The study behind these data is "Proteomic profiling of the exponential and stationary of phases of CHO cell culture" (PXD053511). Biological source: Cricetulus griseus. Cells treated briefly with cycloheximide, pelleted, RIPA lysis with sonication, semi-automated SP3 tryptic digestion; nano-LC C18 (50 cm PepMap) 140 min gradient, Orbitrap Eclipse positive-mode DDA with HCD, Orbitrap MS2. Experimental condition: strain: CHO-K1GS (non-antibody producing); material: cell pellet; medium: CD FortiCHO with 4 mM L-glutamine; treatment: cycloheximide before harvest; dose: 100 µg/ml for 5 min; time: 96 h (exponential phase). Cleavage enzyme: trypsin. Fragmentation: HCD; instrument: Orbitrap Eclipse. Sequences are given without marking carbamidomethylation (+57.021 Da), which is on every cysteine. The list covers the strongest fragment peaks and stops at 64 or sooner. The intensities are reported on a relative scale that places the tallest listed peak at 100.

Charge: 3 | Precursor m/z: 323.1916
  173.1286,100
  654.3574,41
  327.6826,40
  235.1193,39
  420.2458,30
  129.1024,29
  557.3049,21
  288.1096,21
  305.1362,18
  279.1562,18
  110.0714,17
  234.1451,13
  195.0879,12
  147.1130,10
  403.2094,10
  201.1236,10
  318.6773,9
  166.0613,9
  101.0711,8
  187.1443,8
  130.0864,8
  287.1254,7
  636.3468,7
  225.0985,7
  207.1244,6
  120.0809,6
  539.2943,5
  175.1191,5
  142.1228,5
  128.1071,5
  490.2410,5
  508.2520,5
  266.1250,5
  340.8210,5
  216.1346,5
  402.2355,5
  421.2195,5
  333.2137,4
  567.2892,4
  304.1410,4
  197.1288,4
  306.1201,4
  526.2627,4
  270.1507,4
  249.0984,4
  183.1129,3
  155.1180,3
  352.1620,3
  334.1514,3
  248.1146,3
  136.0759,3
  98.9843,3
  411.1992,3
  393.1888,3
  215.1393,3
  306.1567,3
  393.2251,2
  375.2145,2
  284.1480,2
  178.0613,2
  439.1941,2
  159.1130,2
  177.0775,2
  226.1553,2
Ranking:
* ITVPHSVSK [very strong]
Modified residues: none; Formula: C43H74N12O13; Calculated mass: 966.5498 Da; Error: +3.2 ppm; Bonds covered: 7 of 8; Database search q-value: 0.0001; From protein: Enhancer of mRNA-decapping protein 3 (Edc3, G3HEH3); Protein's organism: Cricetulus griseus; Measured neutral mass: 966.553 Da; Order taken from the database: I1-T2
Assigned peaks: 110.0714: immonium H, 129.1024: y1-H2O, 130.0864: y1-NH3, 147.1130: y1, 187.1443: a2, 197.1288: b2-H2O, 215.1393: b2, 216.1346: y2-H2O, 234.1451: y2, 270.1507: y5-H2O++, 279.1562: y5++, 318.6773: y6-H2O++, 327.6826: y6++, 333.2137: y3, 402.2355: y4-H2O, 411.1992: int HSVS, 420.2458: y4, 421.2195: int VPHS, 508.2520: int PHSVS, 539.2943: y5-H2O, 557.3049: y5, 636.3468: y6-H2O, 654.3574: y6